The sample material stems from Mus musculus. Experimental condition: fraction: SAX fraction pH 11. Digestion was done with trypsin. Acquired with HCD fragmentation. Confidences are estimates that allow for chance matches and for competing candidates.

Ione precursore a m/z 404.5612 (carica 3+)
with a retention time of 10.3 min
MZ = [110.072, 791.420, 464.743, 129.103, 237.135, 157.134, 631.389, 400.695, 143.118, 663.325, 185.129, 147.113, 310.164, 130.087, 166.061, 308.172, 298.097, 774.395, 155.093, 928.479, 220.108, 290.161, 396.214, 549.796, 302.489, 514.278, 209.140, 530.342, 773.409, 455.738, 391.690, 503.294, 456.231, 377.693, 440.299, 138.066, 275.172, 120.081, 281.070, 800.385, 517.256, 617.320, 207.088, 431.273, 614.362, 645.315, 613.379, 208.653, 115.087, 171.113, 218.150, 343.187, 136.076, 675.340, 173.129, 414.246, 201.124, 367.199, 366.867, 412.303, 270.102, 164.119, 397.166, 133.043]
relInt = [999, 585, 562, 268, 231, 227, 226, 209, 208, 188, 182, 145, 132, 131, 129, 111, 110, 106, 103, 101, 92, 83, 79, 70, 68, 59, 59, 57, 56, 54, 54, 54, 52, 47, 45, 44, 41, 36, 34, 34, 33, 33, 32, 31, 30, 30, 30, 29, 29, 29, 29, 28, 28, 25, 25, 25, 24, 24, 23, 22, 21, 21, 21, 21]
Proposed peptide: IAVHC(cam)TVRGAK
Posterior probability: 0.99
Calculated monoisotopic mass: 1210.6605 Da
Cleavages seen: 10 of 10
Protein's organism: Mus musculus
Measured neutral mass: 1210.662 Da
Annotation:
- 110.072: immonium H
- 129.103: y1-18
- 130.087: y1-17
- 133.043: immonium C(cam)
- 143.118: AV-28 internal
- 147.113: y1
- 157.134: a2
- 171.113: AV internal
- 185.129: b2
- 201.124: y2-17
- 209.140: VH-28 internal
- 218.150: y2
- 237.135: VH internal
- 270.102: HC(cam)-28 internal
- 275.172: y3
- 298.097: HC(cam) internal
- 308.172: AVH internal
- 310.164: y8^3
- 343.187: y9^3
- 366.867: y10^3
- 367.199: y10^3 iso1
- 396.214: y7^2
- 397.166: VHC(cam) internal
- 414.246: y4-17
- 431.273: y4
- 455.738: y8-18^2
- 456.231: y8-17^2
- 464.743: y8^2
- 514.278: y9^2
- 517.256: C(cam)TVR internal
- 530.342: y5
- 549.796: y10^2
- 613.379: y6-18
- 614.362: y6-17
- 631.389: y6
- 773.409: y7-18
- 774.395: y7-17
- 791.420: y7
- 928.479: y8